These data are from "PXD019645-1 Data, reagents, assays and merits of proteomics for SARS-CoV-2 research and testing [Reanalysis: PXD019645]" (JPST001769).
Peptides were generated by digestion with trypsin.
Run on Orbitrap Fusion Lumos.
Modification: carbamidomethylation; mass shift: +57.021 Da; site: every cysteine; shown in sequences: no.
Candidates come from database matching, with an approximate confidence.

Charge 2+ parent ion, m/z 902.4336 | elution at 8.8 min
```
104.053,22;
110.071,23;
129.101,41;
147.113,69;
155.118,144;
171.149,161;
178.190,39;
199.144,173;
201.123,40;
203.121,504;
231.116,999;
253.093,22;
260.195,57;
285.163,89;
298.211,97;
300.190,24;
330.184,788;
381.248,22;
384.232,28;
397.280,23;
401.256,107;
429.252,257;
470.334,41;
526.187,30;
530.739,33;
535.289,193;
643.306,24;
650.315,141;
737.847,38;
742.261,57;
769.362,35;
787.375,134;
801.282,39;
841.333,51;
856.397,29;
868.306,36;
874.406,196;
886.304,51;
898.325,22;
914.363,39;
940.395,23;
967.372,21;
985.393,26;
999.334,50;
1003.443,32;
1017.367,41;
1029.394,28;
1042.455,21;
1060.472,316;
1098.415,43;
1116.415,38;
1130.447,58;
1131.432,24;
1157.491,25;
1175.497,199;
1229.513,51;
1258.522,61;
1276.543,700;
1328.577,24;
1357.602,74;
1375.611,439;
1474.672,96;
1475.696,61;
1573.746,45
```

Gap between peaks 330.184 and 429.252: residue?
Observed difference: 99.068. Matching residue: valine (V). Residue mass: 99.068.

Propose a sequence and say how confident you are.
VMVVVTDGESHDGSMLK (99%)

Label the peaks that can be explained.
mz,ion
147.113,y1
260.195,y2
535.289,y5
650.315,y6
787.375,y7
874.406,y8
1003.443,y9
1060.472,y10
530.739,y10^2+
1175.497,y11
1276.543,y12
1375.611,y13
1474.672,y14
737.847,y14^2+
1573.746,y15
231.116,b2
330.184,b3
429.252,b4
129.101,y1-H2O
769.362,y7-H2O
856.397,y8-H2O
1042.455,y10-H2O
1157.491,y11-H2O
1357.602,y13-H2O
203.121,a2
401.256,a4
171.149,int VV-CO
199.144,int VV
201.123,int VT
253.093,int HD
298.211,int VVV
300.190,int VVT
104.053,M immonium
110.071,H immonium

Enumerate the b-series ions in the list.
b2, b3 and b4.

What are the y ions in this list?
y1, y2, y5, y6, y7, y8, y9, y10, y11, y12, y13, y14 and y15.

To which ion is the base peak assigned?
The peak at m/z 231.116 comes from b2, that is, the first 2 residues (VM), charge 1+.